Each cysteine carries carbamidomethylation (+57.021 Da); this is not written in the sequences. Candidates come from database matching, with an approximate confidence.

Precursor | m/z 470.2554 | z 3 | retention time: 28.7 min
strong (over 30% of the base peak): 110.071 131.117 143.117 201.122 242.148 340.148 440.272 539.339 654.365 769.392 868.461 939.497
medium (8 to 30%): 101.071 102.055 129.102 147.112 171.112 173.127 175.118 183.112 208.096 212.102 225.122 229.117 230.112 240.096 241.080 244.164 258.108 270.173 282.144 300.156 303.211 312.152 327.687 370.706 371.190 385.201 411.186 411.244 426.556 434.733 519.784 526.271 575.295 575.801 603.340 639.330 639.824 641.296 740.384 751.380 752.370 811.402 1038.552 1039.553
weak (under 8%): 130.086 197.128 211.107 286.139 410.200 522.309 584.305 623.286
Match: IQEVAVDDVHRK, 99%
Calculated monoisotopic mass: 1407.7470 Da
Share of listed intensity explained: 72%
Residues the ladder does not order: I1-Q2
Peak annotations:
101.071: immonium Q
102.055: immonium E
110.071: immonium H
129.102: y1-H2O
130.086: y1-NH3
143.117: int(VA-CO)
147.112: y1
171.112: int(VA)
201.122: int(EV-CO)
211.107: int(EV-H2O)
225.122: b2-NH3
229.117: int(EV)
230.112: int(QE-CO)
240.096: int(QE-H2O)
242.148: b2
258.108: int(QE)
270.173: y4 2+
282.144: int(EVA-H2O)
286.139: int(AVD)
300.156: int(EVA)
303.211: y2
327.687: y5 2+
371.190: b3
385.201: y6 2+
434.733: y7 2+
440.272: y3
519.784: y9 2+
522.309: y4-NH3
539.339: y4
575.295: y10-H2O 2+
575.801: y10-H2O 2+ isotope
584.305: y10 2+
639.330: y11-H2O 2+
639.824: y11-NH3 2+
654.365: y5
751.380: y6-H2O
752.370: y6-NH3
769.392: y6
868.461: y7
939.497: y8

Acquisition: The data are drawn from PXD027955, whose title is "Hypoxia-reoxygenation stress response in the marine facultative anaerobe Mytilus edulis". The specimen is from Mytilus edulis. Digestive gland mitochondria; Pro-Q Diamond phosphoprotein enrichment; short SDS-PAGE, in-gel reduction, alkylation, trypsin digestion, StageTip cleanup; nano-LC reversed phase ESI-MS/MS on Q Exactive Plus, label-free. Sample details: material: digestive gland mitochondria; extract: phosphoprotein enrichment; treatment: hypoxia-reoxygenation (10 min anoxia, 15 min reoxygenation). The proteins had been digested by trypsin.